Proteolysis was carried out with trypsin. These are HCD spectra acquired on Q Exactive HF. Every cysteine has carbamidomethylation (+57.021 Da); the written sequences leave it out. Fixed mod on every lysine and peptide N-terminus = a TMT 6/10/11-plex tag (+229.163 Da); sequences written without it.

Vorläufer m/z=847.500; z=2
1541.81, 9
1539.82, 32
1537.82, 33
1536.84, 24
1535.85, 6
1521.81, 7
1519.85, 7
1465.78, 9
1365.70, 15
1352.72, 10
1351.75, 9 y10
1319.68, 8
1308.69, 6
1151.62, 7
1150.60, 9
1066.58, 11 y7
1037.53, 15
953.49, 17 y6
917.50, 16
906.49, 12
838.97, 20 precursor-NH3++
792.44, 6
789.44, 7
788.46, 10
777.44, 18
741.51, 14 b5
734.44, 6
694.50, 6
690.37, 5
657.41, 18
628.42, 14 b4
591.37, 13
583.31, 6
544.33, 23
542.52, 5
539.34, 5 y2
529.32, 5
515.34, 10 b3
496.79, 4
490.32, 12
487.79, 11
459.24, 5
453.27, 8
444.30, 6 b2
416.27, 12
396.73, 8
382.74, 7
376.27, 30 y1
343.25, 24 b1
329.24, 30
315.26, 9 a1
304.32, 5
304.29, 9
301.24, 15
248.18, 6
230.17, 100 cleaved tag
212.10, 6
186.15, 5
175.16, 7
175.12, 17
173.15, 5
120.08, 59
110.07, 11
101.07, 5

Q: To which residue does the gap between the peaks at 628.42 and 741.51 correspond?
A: The peaks are 113.09 apart, matching leucine or isoleucine (L/I) with residue mass 113.08.

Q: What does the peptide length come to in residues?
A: It has 11 residues.

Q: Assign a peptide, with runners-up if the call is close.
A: LTALLGNENYK
Estimated probability: 99%
Looks chimeric with: VSQLMEWTNK [z=2] - 416.27 b2, 490.32 y2, 544.33 b3, 591.37 y3, 657.41 b4, 777.44 y4, 788.46 b5, 906.49 y5, 917.50 b6, 1037.53 y6, 1365.70 y9